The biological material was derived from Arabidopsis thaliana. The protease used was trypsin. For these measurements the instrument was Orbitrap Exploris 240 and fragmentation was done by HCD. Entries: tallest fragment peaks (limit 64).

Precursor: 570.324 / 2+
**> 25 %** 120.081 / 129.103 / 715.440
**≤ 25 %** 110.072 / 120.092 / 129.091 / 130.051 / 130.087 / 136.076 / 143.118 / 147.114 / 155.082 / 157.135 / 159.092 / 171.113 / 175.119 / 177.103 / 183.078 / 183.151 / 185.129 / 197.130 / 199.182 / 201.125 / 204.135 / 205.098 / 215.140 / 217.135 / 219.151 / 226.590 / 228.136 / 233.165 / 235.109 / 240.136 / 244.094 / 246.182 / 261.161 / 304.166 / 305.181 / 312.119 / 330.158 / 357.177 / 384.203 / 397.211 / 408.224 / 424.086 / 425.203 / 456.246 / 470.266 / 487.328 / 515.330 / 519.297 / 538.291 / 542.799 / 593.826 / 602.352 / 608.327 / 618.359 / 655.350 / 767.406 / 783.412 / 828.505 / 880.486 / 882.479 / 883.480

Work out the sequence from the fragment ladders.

Taking the precursor at m/z 570.324 with its charge of 2+, we get a neutral mass of 1138.633 Da.

From the C-terminus, the y series, with water plus one proton (19.018) as its origin:
y1 147.114: +128.096 = K
y2 246.182: +99.068 = V
y4 487.328: +241.146 = a gap, perhaps L/I + Q
y5 602.352: +115.024 = D
y6 715.440: +113.088 = L/I
Gap from the last y ion to MH+: 424.20 = residues left unassigned

b fragments, read from the N-terminus, starting with one proton (1.007):
b? 183.078: +182.071 = residues left unassigned
b? 312.119: +129.041 = E
b? 425.203: +113.084 = L/I
b? 538.291: +113.088 = L/I

That gives [gap 182.071]ELLD[gap 241.146]VK; these steps do not settle the rest. Mass does not tell L from I, so L stands for either.

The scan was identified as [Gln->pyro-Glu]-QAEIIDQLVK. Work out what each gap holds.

[Gln->pyro-Glu]-QA weighs 182.069, for the gap of 182.071.
QL weighs 241.143, for the gap of 241.146.
The peptide's calculated mass is 1138.623 Da.

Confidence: 99%
Assignments:
mz,ion
129.10,y1-H2O
130.09,y1-NH3
147.11,y1
155.08,a2
183.08,b2
246.18,y2
312.12,b3
357.18,IDQ internal
397.21,a4
425.20,b4
456.25,DQLV internal
470.27,IIDQ internal
487.33,y4
538.29,b5
602.35,y5
715.44,y6